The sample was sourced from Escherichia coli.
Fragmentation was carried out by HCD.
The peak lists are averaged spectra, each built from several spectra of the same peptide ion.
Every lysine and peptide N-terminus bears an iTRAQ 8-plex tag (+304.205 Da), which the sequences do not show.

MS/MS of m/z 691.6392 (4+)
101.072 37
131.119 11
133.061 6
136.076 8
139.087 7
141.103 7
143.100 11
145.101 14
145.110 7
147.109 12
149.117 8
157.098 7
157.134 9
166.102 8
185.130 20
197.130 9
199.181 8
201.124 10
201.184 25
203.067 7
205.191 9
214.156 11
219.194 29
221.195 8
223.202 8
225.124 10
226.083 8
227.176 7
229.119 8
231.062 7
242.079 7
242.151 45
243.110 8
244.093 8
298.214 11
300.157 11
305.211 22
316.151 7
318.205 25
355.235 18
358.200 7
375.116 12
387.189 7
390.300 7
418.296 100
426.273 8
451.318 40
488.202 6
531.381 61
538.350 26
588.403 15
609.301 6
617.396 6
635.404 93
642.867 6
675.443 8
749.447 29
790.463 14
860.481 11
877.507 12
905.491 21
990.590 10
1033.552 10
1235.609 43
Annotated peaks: 418.30 is b1; 635.40 is y3; 531.38 is b2; 242.15 is int LQ; 1235.61 is b9; 451.32 is y1; 101.07 is immonium Q; 749.45 is y4; 538.35 is y2; 318.21 is y3^2; 305.21 is tag ion; 905.49 is b6; 185.13 is int IA; 355.24 is int LLQ; 588.40 is b3; 790.46 is b5; 375.12 is int GSDD; 877.51 is y5; 298.21 is int IAL; 860.48 is y5-NH3; 300.16 is int DIA; 214.16 is int LQ-CO; 990.59 is y6; 201.12 is int DI-CO; 1033.55 is b7; 157.13 is int IA-CO; 426.27 is int ALLQ; 243.11 is int QN; 199.18 is int LL-CO; 244.09 is int DQ; 229.12 is int DI; 227.18 is int LL; 316.15 is int SDI; 390.30 is a1; 387.19 is int SDIA; 203.07 is int SD; 231.06 is int DD; 617.40 is y3-H2O
Peptide: LIGSDDQSDIALLQIQNPSK (confidence 0.99)
PTMs: only the fixed ones | Formula: C106[13C]14H203N31[15N]2O40